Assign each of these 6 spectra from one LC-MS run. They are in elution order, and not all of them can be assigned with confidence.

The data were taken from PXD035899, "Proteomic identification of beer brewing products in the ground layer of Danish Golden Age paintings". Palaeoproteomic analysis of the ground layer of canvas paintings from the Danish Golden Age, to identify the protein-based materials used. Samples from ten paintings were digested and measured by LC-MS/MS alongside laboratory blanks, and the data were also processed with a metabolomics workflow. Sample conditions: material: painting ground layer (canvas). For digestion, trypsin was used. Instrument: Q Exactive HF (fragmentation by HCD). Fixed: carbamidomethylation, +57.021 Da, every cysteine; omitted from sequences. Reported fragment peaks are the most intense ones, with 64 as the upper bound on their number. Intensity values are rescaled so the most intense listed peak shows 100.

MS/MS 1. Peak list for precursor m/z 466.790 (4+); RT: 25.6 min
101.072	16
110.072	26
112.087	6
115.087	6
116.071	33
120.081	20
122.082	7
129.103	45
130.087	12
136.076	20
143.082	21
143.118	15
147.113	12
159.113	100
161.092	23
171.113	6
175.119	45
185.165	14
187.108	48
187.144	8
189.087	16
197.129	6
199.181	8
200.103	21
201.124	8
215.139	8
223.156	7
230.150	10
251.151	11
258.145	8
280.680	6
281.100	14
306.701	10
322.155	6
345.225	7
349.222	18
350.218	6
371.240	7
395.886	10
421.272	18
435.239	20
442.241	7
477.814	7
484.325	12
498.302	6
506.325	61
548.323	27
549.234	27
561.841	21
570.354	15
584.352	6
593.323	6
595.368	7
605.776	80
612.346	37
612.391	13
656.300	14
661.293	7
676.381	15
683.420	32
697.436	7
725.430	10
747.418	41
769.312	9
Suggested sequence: ILRDNIQGITKPAIRR
Reliability: 0.99
Explained intensity: 25%; Bonds covered: 9 of 15
Peak labels:
175.119 → y(1)+
612.391 → y(5)+
306.701 → y(5)++
421.272 → y(7)++
477.814 → y(8)++
506.325 → y(9)++
570.354 → y(10)++
584.352 → y(15)+++
498.302 → b(4)+
612.346 → b(5)+
725.430 → b(6)+
595.368 → y(5)-NH3+
561.841 → y(10)-NH3++
199.181 → a(2)+
697.436 → a(6)+
101.072 → Imm-Q
112.087 → Imm-R-NH3

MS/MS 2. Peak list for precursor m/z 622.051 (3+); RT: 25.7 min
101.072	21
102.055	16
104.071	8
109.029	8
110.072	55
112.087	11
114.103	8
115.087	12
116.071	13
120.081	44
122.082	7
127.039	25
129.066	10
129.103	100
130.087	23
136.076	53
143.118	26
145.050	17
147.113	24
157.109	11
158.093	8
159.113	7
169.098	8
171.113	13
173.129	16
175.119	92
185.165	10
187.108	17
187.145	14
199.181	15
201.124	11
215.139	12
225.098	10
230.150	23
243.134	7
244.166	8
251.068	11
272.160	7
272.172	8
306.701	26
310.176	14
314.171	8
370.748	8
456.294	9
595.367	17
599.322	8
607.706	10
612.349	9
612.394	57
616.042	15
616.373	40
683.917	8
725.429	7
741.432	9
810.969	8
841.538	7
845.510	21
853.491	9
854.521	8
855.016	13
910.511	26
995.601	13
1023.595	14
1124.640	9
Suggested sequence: ILRDNIQGITKPAIRR
Reliability: 0.99
Explained intensity: 40%; Bonds covered: 10 of 15
Peak labels:
175.119 → y(1)+
612.394 → y(5)+
306.701 → y(5)++
370.748 → y(6)++
841.538 → y(7)+
683.917 → y(12)++
741.432 → y(13)++
612.349 → b(5)+
725.429 → b(6)+
853.491 → b(7)+
910.511 → b(8)+
1023.595 → b(9)+
1124.640 → b(10)+
845.510 → b(15)++
157.109 → y(1)-H2O+
158.093 → y(1)-NH3+
595.367 → y(5)-NH3+
810.969 → y(14)-NH3++
199.181 → a(2)+
995.601 → a(9)+
616.042 → precursor-H2O+++
616.373 → precursor-NH3+++
272.160 → internal GIT
101.072 → Imm-Q
112.087 → Imm-R-NH3

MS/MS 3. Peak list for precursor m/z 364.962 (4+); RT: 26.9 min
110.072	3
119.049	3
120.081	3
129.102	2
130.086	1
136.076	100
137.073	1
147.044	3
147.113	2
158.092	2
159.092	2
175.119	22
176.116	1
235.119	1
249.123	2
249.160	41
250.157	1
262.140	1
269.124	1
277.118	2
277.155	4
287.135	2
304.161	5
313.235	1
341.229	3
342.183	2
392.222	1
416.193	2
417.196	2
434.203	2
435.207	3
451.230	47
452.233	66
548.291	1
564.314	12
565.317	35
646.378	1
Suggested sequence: no peptide assigned

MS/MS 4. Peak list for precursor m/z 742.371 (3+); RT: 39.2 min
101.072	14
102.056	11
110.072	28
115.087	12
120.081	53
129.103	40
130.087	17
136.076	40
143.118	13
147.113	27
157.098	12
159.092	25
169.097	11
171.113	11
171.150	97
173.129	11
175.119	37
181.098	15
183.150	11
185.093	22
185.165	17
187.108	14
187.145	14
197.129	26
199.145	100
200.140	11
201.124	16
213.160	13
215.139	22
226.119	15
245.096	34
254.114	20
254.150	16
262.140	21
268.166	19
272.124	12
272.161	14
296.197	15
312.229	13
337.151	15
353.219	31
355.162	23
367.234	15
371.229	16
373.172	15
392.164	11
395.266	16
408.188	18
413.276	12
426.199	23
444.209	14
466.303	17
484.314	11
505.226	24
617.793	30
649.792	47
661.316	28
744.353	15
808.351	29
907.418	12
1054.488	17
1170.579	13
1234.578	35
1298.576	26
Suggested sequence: VVITAPSSTAPM[Oxidation]FVM[Oxidation]GVNEDK
Reliability: 0.99
Explained intensity: 66%; Bonds covered: 12 of 20; Protein: Glyceraldehyde-3-phosphate dehydrogenase (TDH3, A6ZUK2)
Peak labels:
147.113 → y(1)+
262.140 → y(2)+
505.226 → y(4)+
661.316 → y(6)+
808.351 → y(7)+
907.418 → y(8)+
1054.488 → y(9)+
1298.576 → y(11)+
649.792 → y(11)++
199.145 → b(2)+
312.229 → b(3)+
413.276 → b(4)+
484.314 → b(5)+
129.103 → y(1)-H2O+
130.087 → y(1)-NH3+
373.172 → y(3)-H2O+
744.353 → y(7)-CH4SO+
1234.578 → y(11)-CH4SO+
617.793 → y(11)-CH4SO++
395.266 → b(4)-H2O+
466.303 → b(5)-H2O+
171.150 → a(2)+
157.098 → internal GV
169.097 → internal AP
185.093 → internal PS
185.165 → internal VI-CO
187.145 → internal IT-CO
197.129 → internal IT-H2O
213.160 → internal VI
215.139 → internal IT
245.096 → internal PM[Oxidation]
254.114 → internal PSS-H2O
272.124 → internal PSS
392.164 → internal PM[Oxidation]F
444.209 → internal PSSTA
102.056 → Imm-E
120.081 → Imm-F

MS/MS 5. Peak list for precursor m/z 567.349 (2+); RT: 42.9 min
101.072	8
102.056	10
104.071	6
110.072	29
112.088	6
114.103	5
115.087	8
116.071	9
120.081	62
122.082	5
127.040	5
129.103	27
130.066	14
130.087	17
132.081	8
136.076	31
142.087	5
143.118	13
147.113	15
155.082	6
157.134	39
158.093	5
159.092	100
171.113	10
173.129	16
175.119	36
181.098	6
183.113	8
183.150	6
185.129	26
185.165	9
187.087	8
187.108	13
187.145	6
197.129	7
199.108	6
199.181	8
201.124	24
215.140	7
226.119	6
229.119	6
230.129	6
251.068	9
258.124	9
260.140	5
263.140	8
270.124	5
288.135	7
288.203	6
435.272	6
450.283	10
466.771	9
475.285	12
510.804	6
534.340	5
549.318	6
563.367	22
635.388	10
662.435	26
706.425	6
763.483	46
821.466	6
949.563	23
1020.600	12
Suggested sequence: IAWTVLFRK
Reliability: 0.99
Explained intensity: 60%; Bonds covered: 7 of 8
Peak labels:
147.113 → y(1)+
450.283 → y(3)+
563.367 → y(4)+
662.435 → y(5)+
763.483 → y(6)+
949.563 → y(7)+
475.285 → y(7)++
1020.600 → y(8)+
510.804 → y(8)++
185.129 → b(2)+
129.103 → y(1)-H2O+
130.087 → y(1)-NH3+
466.771 → y(7)-NH3++
157.134 → a(2)+
173.129 → internal TV-CO
183.113 → internal TV-H2O
201.124 → internal TV
230.129 → internal AW-CO
258.124 → internal AW
260.140 → internal WT-CO
270.124 → internal WT-H2O
288.135 → internal WT
112.088 → Imm-R-NH3
120.081 → Imm-F
159.092 → Imm-W

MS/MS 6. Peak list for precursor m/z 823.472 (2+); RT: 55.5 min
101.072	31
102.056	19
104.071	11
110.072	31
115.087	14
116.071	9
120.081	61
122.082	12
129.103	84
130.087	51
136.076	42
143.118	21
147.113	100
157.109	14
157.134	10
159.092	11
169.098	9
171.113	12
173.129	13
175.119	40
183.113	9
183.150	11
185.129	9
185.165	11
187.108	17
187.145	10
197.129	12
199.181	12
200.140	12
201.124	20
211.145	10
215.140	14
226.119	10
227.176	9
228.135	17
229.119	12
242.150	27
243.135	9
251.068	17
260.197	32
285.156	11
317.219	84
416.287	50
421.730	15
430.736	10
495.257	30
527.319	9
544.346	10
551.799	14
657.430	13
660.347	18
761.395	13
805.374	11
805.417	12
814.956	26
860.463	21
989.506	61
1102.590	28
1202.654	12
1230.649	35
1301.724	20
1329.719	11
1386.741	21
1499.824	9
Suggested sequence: RNFLETVELQVGLK
Reliability: 0.99
Explained intensity: 75%; Bonds covered: 9 of 13; Protein: Large ribosomal subunit protein uL1A (RPL1A, P0CX43)
Peak labels:
147.113 → y(1)+
260.197 → y(2)+
317.219 → y(3)+
416.287 → y(4)+
544.346 → y(5)+
657.430 → y(6)+
660.347 → b(5)+
761.395 → b(6)+
860.463 → b(7)+
430.736 → b(7)++
989.506 → b(8)+
495.257 → b(8)++
1102.590 → b(9)+
551.799 → b(9)++
1230.649 → b(10)+
1329.719 → b(11)+
1386.741 → b(12)+
1499.824 → b(13)+
129.103 → y(1)-H2O+
130.087 → y(1)-NH3+
527.319 → y(5)-NH3+
421.730 → b(7)-H2O++
1202.654 → a(10)+
1301.724 → a(11)+
814.956 → precursor-NH3++
143.118 → internal GL-CO
171.113 → internal GL
173.129 → internal TV-CO
183.113 → internal TV-H2O
200.140 → internal QV-CO
201.124 → internal TV
215.140 → internal LE-CO
228.135 → internal QV
229.119 → internal VE
242.150 → internal LQ
243.135 → internal LE
285.156 → internal QVG
101.072 → Imm-Q
102.056 → Imm-E
120.081 → Imm-F